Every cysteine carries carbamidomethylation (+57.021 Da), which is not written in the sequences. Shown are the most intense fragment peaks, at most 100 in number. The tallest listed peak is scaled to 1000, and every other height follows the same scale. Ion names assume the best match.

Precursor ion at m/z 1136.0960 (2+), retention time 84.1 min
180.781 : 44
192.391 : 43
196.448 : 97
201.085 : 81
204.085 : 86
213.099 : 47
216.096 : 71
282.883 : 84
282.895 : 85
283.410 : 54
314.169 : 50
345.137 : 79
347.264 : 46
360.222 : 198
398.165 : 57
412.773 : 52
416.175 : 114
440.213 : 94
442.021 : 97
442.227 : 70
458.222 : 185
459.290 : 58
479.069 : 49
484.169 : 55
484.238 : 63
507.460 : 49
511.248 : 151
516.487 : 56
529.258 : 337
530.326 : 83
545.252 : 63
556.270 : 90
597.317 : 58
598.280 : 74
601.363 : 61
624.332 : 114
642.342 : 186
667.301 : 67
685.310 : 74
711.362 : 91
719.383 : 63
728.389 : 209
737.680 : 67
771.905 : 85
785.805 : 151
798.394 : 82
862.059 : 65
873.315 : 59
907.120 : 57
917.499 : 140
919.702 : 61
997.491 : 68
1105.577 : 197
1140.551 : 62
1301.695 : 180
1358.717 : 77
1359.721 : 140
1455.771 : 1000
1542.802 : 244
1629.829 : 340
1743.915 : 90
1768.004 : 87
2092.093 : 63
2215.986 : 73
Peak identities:
360.222	y4
459.290	y5
530.326	y6
601.363	y7
917.499	y11
1105.577	y13
1301.695	y15
1358.717	y16
1455.771	y17
728.389	y17^2
1542.802	y18
771.905	y18^2
1629.829	y19
529.258	b6
642.342	b7
719.383	y17-H2O^2
511.248	b6-H2O
624.332	b7-H2O
711.362	b8-H2O
798.394	b9-H2O
201.085	int AE
216.096	int SGA
314.169	int AEL
345.137	int SGAE
442.227	int PVSTG
First choice: ALSGAELSSPGPVSTGTSAAAVAAAK, 0.85
Mods: none
Theoretical neutral mass: 2270.1754 Da
Mass error: +0.9 ppm
Explained intensity: 59%
Bonds covered: 12 of 25
Protein match: Ubiquitin carboxyl-terminal hydrolase (USP10, A0A671XR58)
Taxon: Sparus aurata
Observed mass: 2270.177 Da
Order not shown by the fragments: A1-E6, P12-V13, S14-T15, G16-A19, A23-K26

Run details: Source species: Sparus aurata. Recorded for this sample: material: skin mucus; treatment: hypoxia. Protease for the digest: trypsin. MS/MS acquired on Q Exactive.